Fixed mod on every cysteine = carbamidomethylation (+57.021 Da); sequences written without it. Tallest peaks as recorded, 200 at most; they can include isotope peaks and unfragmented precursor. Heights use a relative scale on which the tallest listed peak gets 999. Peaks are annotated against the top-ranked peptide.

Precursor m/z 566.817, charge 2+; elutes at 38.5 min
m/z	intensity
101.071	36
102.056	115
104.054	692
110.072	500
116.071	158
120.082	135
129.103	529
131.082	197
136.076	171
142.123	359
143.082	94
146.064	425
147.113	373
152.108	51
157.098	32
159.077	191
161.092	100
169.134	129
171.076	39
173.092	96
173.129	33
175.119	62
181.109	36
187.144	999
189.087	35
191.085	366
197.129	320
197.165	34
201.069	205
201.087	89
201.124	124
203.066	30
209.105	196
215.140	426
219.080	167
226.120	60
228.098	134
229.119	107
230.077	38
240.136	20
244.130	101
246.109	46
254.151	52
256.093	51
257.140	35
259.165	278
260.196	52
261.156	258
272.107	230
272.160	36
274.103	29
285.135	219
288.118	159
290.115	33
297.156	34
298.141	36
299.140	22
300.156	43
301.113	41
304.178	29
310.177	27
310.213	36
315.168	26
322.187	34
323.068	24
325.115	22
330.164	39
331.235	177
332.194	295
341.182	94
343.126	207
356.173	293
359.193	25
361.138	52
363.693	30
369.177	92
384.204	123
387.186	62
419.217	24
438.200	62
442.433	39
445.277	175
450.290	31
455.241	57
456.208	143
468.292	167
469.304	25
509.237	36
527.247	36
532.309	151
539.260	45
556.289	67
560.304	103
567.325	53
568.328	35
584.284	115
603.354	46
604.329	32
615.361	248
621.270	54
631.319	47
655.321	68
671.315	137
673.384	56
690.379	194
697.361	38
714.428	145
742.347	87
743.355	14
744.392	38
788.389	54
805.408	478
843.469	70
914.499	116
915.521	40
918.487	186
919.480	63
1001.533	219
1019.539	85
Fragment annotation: 129.103 y1-H2O, 147.113 y1, 187.144 a2, 197.129 b2-H2O, 215.140 b2, 228.098 int. SAS-H2O, 244.130 y2-NH3, 246.109 int. SAS, 254.151 int. ASL-H2O, 256.093 int. DSA-H2O, 261.156 y2, 272.160 int. ASL, 274.103 int. DSA, 310.213 b3-H2O, 315.168 y3-NH3, 330.164 int. TID, 332.194 y3, 359.193 int. SASL, 361.138 int. DSAS, 387.186 int. IDSA, 445.277 y4, 532.309 y5, 690.379 y7, 805.408 y8, 918.487 y9, 1001.533 y10-H2O, 1019.539 y10
First choice: ITIDSASLANK
Confidence in the match: 0.99
Modified residues: none | Formula: C48H85N13O18 | Calculated monoisotopic mass: 1131.6136 Da | Intensity explained: 35% | Cleavages seen: 9 of 10 | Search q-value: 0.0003 | Residues the ladder does not order: S5-A6
Looks chimeric with: MSAEVFHALK (2+), giving 219.080 b2, 260.196 y2, 290.115 b3, 331.235 y3, 468.292 y4, 615.361 y5, 714.428 y6, 843.469 y7

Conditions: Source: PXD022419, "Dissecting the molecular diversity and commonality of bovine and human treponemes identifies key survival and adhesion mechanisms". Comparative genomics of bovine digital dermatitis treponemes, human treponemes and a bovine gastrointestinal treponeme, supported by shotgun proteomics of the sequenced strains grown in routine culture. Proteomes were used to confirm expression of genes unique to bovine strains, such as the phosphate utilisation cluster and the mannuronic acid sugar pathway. Recorded for this sample: material: cell pellet. Digestion protease: trypsin. Source instrument: Q Exactive.